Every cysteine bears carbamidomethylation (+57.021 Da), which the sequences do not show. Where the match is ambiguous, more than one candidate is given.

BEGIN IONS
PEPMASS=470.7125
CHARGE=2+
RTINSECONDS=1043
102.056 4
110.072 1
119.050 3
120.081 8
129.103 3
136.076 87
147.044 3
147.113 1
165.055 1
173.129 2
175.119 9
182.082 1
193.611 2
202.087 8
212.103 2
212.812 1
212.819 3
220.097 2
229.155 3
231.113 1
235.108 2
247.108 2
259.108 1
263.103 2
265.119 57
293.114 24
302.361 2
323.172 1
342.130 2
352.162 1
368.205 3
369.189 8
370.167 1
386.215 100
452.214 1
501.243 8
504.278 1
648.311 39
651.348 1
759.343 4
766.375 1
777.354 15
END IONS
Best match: YEFDPNR - 0.99
Mods: none; Monoisotopic mass: 939.4086 Da; Cleavages seen: 5 of 6; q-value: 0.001
Fragment annotation:
102.06: immonium E
120.08: immonium F
136.08: immonium Y
175.12: y1
212.10: int. PN
235.11: int. FD-CO
263.10: int. FD
265.12: a2
293.11: b2
368.21: y3-H2O
369.19: y3-NH3
386.22: y3
501.24: y4
648.31: y5
759.34: y6-H2O
777.35: y6

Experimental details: Material from Legionella pneumophila was analysed. The proteins had been digested by trypsin. Acquisition details: instrument Q Exactive, fragmentation HCD.